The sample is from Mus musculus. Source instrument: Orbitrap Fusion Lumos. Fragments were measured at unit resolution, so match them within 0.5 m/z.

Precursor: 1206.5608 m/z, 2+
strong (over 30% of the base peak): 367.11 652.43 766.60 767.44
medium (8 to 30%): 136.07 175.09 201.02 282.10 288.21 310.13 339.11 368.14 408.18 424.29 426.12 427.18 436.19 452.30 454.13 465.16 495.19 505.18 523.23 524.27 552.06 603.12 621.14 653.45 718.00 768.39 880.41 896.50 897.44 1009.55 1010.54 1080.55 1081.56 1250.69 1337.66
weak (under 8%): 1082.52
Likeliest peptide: [-17.0265]-QES[+79.9663]GSSLEPPSGLALEDGAHVLR, 0.50 / [-17.0265]-QESGS[+79.9663]SLEPPSGLALEDGAHVLR, 0.35 / [-17.0265]-QESGSS[+79.9663]LEPPSGLALEDGAHVLR, 0.10
These differ only in where the modification sits.
Protein: Trafficking protein particle complex subunit 10 (Trappc10, Q3TLI0) | Position in protein: 705-727 | Species: Mus musculus | Measured neutral mass: 2411.107 Da
Fragment annotation for the leading candidate: 175.09: y1+; 288.21: y2+; 310.13: b3-H3PO4+; 367.11: b4-H3PO4+; 368.14: b4-H3PO4+ isotope; 408.18: b3+; 454.13: b5-H3PO4+; 465.16: b4+; 524.27: y4+; 552.06: b5+; 621.14: b6-H2O+; 652.43: y6+; 653.45: y6+ isotope; 718.00: y14++; 766.60: y15++; 767.44: y7+; 768.39: y7+ isotope; 880.41: b9-H3PO4+; 896.50: y8+; 897.44: y8+ isotope; 1009.55: y9+; 1010.54: y9+ isotope; 1080.55: y10+; 1081.56: y10+ isotope; 1250.69: y12+; 1337.66: y13+